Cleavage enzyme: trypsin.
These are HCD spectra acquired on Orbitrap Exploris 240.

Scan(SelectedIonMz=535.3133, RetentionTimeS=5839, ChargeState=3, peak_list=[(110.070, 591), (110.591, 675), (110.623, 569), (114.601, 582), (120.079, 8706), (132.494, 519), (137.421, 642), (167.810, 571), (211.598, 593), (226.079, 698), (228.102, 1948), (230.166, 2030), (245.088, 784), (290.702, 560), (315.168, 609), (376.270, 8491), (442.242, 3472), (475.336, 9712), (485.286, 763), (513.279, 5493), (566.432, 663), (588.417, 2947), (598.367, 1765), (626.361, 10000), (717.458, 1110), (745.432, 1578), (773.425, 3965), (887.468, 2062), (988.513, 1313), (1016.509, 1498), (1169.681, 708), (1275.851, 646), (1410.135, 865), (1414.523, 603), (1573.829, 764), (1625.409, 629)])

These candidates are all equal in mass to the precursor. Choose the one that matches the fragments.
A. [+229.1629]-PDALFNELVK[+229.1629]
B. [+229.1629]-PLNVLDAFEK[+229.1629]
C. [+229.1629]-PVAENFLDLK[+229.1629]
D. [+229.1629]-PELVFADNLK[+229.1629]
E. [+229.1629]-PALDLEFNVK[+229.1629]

A. Totals of matched b and y ions: 10 for A, 1 for B, 4 for C, 1 for D and 3 for E.

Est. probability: 0.99
Marked peaks: 120.08 (immonium F); 230.17 (whole tag); 376.27 (y1+); 442.24 (b2+); 475.34 (y2+); 485.29 (a3+); 513.28 (b3+); 588.42 (y3+); 598.37 (a4+); 626.36 (b4+); 717.46 (y4+); 745.43 (a5+); 773.43 (b5+); 887.47 (b6+); 988.51 (a7+); 1016.51 (b7+)